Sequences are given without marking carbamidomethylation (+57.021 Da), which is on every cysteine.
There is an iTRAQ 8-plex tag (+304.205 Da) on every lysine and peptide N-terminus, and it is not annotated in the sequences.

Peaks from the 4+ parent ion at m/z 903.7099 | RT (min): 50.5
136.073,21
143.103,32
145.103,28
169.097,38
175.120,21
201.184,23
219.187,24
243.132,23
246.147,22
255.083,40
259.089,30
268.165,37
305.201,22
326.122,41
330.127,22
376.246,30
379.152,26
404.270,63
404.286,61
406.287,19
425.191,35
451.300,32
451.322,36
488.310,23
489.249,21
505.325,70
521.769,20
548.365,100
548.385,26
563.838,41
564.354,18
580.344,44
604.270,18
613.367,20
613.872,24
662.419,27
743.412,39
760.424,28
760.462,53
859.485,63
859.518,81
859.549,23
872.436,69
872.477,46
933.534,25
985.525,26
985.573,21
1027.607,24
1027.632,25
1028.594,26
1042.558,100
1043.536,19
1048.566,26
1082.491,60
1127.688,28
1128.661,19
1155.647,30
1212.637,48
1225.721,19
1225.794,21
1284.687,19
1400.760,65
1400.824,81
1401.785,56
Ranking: {"AGFYEIGIGAGLESMSTNAM(ox)GWDGDVNPK": 0.45, "AGFYEIGIGAGLESM(ox)STNAMGWDGDVNPK": 0.40}
The doubt is over which residue is modified.
Observed mass: 3610.810 Da
Peak assignments, assuming the first: 136.073 = Y immonium, 376.246 = b1, 451.322 = y1, 548.365 = y2, 580.344 = b3, 662.419 = y3, 743.412 = b4, 859.485 = y5-NH3, 872.436 = b5, 933.534 = y6, 985.525 = b6, 1042.558 = b7, 1048.566 = y7, 1155.647 = b8

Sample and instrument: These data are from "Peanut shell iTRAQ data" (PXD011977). Species: Arachis hypogaea. Sample details: run type: fraction series; material: shell; extract: high-pH reversed-phase peptide fraction; itraq channels: mixed treatment conditions. The digest was prepared with trypsin. Note that the instrument was TripleTOF 5600.